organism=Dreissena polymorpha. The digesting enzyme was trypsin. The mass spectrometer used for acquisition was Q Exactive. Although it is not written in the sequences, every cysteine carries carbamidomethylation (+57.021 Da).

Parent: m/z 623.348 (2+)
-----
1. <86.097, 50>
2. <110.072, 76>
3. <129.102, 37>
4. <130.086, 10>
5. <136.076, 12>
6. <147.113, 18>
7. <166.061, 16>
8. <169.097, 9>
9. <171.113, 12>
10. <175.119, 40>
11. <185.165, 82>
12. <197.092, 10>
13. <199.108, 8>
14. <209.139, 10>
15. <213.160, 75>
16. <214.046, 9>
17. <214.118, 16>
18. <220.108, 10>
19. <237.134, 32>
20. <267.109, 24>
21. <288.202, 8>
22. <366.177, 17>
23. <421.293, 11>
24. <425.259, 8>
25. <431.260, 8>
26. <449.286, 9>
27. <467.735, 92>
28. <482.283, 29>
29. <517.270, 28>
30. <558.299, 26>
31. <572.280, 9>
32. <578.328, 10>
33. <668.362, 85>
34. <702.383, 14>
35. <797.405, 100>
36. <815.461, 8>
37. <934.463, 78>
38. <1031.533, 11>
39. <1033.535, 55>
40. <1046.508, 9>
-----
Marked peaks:
175.119 → y1 +R
288.202 → y2 +L
425.259 → y3 +H
482.283 → y4 +G
668.362 → y5 +W
797.405 → y6 +E
934.463 → y7 +H
467.735 → y7++
1033.535 → y8 +V
517.270 → y8++
213.160 → b2 +VI
449.286 → b4 +VH
578.328 → b5 +E
185.165 → a2
421.293 → a4
209.139 → int. VH-CO
237.134 → int. VH
267.109 → int. HE
366.177 → int. VHE
86.097 → immonium L/I
110.072 → immonium H
Peptide candidates:
1) VIVHEWGHLR: 99%
Modified residues: none
Calculated mass: 1244.6778 Da
Share of listed intensity explained: 78%
Backbone bonds with an ion: 8 of 9
From protein: VWFA domain-containing protein (DPMN_143807, A0A9D4JKC9)
Protein positions: 142-151
Measured neutral mass: 1244.681 Da
Residues the ladder does not order: V1-I2